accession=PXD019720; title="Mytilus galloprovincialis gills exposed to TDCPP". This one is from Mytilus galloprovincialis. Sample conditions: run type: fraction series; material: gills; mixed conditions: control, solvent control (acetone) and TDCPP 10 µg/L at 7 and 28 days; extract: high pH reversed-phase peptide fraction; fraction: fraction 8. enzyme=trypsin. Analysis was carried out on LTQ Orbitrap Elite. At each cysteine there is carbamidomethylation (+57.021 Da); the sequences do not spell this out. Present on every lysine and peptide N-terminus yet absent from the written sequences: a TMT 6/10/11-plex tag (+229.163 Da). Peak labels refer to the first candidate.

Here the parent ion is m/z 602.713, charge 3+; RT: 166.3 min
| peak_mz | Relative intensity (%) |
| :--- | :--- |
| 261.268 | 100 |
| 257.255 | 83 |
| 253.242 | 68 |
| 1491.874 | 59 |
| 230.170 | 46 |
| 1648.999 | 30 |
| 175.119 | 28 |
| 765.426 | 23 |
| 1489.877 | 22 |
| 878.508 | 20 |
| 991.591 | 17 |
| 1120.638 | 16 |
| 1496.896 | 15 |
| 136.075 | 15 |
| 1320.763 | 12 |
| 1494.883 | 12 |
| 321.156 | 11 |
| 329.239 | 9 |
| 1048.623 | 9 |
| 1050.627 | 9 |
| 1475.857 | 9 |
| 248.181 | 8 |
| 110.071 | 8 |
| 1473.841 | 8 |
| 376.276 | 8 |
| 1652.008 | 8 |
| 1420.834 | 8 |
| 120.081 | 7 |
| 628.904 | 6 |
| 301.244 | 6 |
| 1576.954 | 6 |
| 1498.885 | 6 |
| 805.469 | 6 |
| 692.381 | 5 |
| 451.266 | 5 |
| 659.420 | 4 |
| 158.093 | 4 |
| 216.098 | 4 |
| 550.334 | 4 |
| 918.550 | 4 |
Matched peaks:
175.119,y(1) +R
451.266,y(3) +LY
550.334,y(4) +V
765.426,y(6) +SQ
878.508,y(7) +L
991.591,y(8) +L
1120.638,y(9) +E
329.239,b(1) +V
628.904,b(7) 2+
158.093,y(1)-NH3
321.156,y(2)-NH3
301.244,a(1)
136.075,immonium Y
230.170,tag ion
Call: VKELLSQVLYR [confident, 99%]
Modifications: only the fixed ones
Intensity explained: 29%
Neutral mass: 1805.117 Da
Order not shown by the fragments: S6-Q7, L9-Y10